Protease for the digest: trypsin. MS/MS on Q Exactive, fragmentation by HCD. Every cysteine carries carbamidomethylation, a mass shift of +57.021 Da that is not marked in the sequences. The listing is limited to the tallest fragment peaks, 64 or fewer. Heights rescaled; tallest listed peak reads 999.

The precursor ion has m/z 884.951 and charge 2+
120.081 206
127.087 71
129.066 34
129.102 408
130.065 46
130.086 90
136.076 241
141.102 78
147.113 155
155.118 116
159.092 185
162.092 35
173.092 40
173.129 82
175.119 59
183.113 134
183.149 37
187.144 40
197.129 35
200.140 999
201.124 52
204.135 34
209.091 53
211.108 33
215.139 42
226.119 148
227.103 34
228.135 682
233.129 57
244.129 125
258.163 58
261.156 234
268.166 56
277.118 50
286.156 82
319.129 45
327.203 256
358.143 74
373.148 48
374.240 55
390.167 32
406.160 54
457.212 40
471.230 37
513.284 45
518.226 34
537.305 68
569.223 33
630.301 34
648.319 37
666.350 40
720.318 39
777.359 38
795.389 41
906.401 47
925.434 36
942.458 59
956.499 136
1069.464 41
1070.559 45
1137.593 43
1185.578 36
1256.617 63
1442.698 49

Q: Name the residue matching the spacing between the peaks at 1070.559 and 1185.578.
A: The observed gap, 115.019, agrees with the residue mass of aspartate (D), 115.027.

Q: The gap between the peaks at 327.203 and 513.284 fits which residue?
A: That is a gap of 186.081, so it matches tryptophan (W) (residue mass 186.079).

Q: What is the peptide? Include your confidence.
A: NIVWADKFEEYLNK
Confidence: 0.99

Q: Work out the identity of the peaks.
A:
200.140	a2
228.135	b2
129.102	y1-H2O
327.203	b3
136.076	immonium Y
261.156	y2
120.081	immonium F
159.092	immonium W
147.113	y1
956.499	b8-H2O
244.129	y2-NH3
130.086	y1-NH3
286.156	int VW
537.305	y4
1256.617	y10
942.458	y7
258.163	int VW-CO
374.240	y3
406.160	int FEE
277.118	int FE
1442.698	y11
373.148	int WAD
513.284	b4
1070.559	y8
795.389	y6
666.350	y5
1185.578	y9
925.434	y7-NH3
211.108	b2-NH3
569.223	int FEEY

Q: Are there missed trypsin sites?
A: Yes, 1; the enzyme did not cut after K7.

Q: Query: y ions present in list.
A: y1, y2, y3, y4, y5, y6, y7, y8, y9, y10 and y11.